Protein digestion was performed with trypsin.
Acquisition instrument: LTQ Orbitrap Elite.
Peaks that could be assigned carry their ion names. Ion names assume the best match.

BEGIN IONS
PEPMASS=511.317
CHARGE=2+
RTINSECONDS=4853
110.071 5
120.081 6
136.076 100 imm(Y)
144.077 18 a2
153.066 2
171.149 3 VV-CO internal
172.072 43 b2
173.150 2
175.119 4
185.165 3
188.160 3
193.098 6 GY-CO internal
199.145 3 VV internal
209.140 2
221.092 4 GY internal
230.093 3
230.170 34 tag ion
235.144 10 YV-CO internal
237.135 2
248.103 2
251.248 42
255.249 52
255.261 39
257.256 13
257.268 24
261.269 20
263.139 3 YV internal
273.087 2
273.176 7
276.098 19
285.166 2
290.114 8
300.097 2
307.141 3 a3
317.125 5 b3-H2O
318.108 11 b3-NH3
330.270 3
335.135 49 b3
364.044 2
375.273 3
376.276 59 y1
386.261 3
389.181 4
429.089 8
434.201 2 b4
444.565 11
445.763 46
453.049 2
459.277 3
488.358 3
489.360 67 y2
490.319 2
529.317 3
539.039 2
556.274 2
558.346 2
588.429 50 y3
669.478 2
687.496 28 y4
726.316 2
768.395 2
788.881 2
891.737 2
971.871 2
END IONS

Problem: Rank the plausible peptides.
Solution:
  NGYVVLK(+229.16) 95%